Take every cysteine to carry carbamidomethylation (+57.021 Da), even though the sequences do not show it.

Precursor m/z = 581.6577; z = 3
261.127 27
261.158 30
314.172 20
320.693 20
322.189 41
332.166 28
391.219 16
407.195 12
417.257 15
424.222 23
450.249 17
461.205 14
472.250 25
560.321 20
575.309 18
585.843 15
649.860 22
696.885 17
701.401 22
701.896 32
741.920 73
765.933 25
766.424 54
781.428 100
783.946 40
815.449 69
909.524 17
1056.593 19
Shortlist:
1) IM(+15.99)ALELFKPFIYNK	firm
Modifications: oxidation on M2
Chemical formula: C85H131N17O20S
Calculated mass: 1741.9477 Da
Share of listed intensity explained: 55%
Bonds covered: 9 of 13
Protein match: DNA-directed RNA polymerase subunit beta' (rpoC, Q1D7U2)
Position in protein: 372-385
Measured neutral mass: 1741.951 Da
Residues the ladder does not order: E5-L6, P9-I11, N13-K14
Annotated peaks:
* 261.127 = b2
* 261.158 = y2
* 314.172 = int ALE
* 332.166 = b3
* 391.219 = y6++
* 407.195 = y3-NH3
* 424.222 = y3
* 649.860 = y10++
* 741.920 = b12++
* 781.428 = y6
* 815.449 = y13++
* 909.524 = y7
* 1056.593 = y8

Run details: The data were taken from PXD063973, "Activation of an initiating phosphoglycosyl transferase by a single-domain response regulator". The sample material stems from Myxococcus xanthus DK 1622. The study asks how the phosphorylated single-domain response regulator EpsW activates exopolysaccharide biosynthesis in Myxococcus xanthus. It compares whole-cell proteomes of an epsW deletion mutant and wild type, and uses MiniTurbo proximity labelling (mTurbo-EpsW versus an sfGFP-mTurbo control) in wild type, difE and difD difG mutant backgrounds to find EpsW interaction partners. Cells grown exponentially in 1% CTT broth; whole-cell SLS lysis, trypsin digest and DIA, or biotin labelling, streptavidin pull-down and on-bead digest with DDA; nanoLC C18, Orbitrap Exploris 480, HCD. Sample details: strain: DK1622 background; material: cells. The protease used was trypsin. These are HCD spectra acquired on Orbitrap Exploris 480.